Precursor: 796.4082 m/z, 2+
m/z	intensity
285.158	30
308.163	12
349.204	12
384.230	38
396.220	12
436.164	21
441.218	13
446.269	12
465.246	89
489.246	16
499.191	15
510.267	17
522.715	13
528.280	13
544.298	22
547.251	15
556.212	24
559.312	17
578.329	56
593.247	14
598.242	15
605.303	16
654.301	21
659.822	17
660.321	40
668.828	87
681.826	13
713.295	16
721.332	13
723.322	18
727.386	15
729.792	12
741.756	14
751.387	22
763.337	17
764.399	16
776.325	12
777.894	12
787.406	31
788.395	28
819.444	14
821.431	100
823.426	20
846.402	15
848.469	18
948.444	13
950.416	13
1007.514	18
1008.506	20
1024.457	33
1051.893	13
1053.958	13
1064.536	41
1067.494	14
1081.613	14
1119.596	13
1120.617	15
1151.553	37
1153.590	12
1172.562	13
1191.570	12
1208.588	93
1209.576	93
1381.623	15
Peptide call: VGVQGSGWGWLGFNK
Assignment confidence: 0.99
Modifications: none | Formula: C75H106N20O19 | Cleavages seen: 9 of 14 | Order taken from the database: V1-V3, G12-K15
Fragment annotation: 285.16 int. GVQ, 384.23 b4, 465.25 y4, 510.27 b6-H2O, 528.28 b6, 578.33 y5, 659.82 y12-H2O^2, 660.32 y12-NH3^2, 668.83 y12^2, 764.40 y6, 787.41 precursor-H2O^2, 821.43 y7, 1007.51 y8, 1064.54 y9, 1151.55 y10, 1191.57 y11-NH3, 1208.59 y11

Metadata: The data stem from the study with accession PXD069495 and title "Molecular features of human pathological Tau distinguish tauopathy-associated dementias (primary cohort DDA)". The biological source of the sample is Homo sapiens. Sample conditions: material: cerebral cortex; clinical group: chronic traumatic encephalopathy; extract: sarkosyl-insoluble fraction. Digestion enzyme: trypsin. The experiment used timsTOF Pro as its mass spectrometer.